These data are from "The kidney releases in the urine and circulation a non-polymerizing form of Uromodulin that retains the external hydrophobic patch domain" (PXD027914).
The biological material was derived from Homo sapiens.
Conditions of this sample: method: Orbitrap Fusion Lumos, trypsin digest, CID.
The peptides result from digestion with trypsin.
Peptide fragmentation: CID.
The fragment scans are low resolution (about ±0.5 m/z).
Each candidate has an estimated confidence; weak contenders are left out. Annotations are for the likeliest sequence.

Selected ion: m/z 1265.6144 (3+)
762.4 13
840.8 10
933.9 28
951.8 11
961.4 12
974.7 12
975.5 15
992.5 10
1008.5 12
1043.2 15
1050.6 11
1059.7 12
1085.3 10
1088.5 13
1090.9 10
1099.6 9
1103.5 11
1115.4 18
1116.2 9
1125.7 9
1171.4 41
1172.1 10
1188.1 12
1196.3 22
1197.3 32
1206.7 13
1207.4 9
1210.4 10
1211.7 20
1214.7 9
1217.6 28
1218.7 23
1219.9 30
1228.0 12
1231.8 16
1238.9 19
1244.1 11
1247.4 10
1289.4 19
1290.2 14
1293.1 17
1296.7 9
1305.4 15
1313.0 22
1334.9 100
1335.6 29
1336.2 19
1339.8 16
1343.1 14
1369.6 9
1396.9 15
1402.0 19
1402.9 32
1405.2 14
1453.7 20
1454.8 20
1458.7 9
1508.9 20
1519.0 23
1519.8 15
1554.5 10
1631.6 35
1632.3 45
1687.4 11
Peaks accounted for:
762.4,y6
933.9,b17++
992.5,b9
1171.4,b21++
1210.4,y10
1289.4,y23++
1293.1,b24++
1453.7,y13
1454.8,y13 13C
1631.6,y29++
Top candidate: AAVYQPQPHPQ(+0.98)PPPYGHC(+57.02)VTDSGVVYSVGMQWLK
Assignment confidence: 45%
Runners-up: AAVYQPQPHPQPPPYGHC(+57.02)VTDSGVVYSVGMQWLK at M+1 (confidence 15%)
Observed mass: 3793.821 Da